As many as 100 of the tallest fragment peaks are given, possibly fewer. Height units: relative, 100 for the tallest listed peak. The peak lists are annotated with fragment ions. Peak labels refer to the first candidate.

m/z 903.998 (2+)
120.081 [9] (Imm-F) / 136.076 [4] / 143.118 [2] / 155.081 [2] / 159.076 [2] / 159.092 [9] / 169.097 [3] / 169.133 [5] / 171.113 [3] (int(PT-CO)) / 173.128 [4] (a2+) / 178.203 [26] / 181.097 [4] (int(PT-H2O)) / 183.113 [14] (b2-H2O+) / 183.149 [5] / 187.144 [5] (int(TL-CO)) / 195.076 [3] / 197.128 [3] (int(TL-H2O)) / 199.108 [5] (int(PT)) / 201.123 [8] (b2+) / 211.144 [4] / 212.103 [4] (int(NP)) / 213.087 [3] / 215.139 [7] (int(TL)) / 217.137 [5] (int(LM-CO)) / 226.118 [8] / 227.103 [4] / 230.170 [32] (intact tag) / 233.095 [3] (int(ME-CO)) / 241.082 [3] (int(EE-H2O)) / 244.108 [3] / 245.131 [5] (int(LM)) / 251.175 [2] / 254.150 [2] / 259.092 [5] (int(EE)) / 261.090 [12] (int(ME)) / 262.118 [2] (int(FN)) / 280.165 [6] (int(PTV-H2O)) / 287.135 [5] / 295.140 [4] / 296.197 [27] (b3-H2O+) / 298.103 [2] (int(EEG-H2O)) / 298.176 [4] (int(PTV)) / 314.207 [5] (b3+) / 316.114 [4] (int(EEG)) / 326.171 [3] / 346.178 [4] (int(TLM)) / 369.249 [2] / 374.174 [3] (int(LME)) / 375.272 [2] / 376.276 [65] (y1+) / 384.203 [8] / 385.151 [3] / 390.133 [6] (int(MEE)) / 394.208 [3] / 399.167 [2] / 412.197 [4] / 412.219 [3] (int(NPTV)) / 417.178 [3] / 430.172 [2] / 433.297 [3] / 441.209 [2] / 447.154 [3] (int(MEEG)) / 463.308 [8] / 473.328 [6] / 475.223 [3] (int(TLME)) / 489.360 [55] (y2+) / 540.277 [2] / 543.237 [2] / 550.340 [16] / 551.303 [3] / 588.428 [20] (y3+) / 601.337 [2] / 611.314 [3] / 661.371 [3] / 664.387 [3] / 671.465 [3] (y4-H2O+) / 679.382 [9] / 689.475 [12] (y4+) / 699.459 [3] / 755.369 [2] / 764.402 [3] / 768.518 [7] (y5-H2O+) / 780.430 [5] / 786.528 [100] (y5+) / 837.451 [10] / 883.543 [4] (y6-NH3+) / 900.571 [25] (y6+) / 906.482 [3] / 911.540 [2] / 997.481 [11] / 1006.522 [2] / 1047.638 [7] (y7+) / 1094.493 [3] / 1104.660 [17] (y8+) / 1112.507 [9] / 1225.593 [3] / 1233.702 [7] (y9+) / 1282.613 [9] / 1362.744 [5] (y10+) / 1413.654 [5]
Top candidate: VTLMEEGFNPTVIK(tmt) - very strong
Mods: a TMT 6/10/11-plex tag on K14
Formula: C79[13C]4H136N17[15N]O24S
Matched intensity: 67%
Cleavages seen: 12 of 13
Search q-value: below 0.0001
Protein: Long-chain fatty acid transport protein 2 (Slc27a2, O35488)
Protein positions: 576-589
Organism: Mus musculus
Observed mass: 1805.981 Da
Order not shown by the fragments: V1-T2

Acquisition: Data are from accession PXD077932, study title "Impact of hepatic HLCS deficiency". Derived from Mus musculus. Sample details: run type: fraction series; material: liver; genotype: Hlcs floxed; time: 24 h fasted; tmt mix: eGFP-injected control and iCre-injected Hlcs liver knockout; fraction: 13. Protease for the digest: trypsin. Instrument used: Orbitrap Fusion Lumos. Fragmentation used: HCD.